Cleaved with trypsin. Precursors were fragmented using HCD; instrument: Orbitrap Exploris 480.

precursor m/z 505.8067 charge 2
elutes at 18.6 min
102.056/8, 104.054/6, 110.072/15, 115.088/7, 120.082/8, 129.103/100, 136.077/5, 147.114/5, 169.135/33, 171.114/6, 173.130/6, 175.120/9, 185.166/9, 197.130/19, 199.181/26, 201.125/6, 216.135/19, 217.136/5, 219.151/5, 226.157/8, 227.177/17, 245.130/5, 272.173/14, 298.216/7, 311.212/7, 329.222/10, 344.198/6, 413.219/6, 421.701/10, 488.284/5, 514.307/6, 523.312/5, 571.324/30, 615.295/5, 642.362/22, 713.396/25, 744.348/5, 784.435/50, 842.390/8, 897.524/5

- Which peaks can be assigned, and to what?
  175.12 (y1 +R), 272.17 (y2 +P), 514.31 (y4 +IE), 571.32 (y5 +G), 642.36 (y6 +A), 713.40 (y7 +A), 784.44 (y8 +A), 897.52 (y9 +L), 227.18 (b2 +LL), 298.22 (b3 +A), 199.18 (a2), 102.06 (E immonium)

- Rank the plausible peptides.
  LLAAAGIEPR (confident)

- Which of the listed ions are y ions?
  y1, y2, y4, y5, y6, y7, y8 and y9.

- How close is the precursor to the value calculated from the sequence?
  Theoretical m/z 505.8033; mass error +6.7 ppm.